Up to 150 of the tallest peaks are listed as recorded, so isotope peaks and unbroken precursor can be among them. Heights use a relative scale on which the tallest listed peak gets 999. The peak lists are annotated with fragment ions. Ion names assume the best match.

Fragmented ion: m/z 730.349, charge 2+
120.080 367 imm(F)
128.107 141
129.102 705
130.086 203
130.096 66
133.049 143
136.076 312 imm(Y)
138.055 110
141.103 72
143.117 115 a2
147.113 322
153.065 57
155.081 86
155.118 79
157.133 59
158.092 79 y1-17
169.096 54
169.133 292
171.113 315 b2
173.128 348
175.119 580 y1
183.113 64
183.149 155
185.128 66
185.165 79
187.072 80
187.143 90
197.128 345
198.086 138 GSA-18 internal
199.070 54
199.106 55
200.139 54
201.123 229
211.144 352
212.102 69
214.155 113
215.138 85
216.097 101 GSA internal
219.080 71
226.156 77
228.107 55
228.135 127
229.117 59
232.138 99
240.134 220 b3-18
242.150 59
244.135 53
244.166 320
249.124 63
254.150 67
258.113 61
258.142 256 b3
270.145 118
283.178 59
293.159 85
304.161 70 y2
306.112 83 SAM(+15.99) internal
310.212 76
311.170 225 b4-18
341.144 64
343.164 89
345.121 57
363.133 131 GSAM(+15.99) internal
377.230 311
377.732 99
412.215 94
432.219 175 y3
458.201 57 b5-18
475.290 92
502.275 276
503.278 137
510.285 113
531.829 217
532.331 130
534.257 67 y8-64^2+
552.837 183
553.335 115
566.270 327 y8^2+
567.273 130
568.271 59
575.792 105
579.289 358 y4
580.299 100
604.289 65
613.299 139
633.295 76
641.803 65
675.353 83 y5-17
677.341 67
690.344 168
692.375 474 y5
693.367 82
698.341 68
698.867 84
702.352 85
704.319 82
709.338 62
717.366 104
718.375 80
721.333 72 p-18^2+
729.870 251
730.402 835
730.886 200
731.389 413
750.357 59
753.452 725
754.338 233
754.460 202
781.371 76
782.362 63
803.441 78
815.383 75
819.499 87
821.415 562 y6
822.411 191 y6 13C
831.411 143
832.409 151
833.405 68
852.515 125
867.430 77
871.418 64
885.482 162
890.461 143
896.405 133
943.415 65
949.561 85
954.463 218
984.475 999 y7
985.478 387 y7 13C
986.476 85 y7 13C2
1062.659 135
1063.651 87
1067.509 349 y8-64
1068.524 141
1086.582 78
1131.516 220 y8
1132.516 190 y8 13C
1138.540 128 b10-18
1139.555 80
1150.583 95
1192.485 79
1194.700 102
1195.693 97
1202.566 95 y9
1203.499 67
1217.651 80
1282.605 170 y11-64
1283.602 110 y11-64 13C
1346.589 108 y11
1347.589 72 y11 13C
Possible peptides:
  IGSAM(+15.99)YELFQER, 99%
Modifications: oxidation on M5; Calculated monoisotopic mass: 1458.6813 Da; Intensity explained: 35%; Bond coverage: 11 of 11; Taxon: Arabidopsis thaliana; Observed mass: 1458.683 Da

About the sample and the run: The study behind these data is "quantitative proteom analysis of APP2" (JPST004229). The specimen is from Arabidopsis thaliana. The sample was digested using trypsin. Which instrument and fragmentation? Orbitrap Exploris 480 and HCD.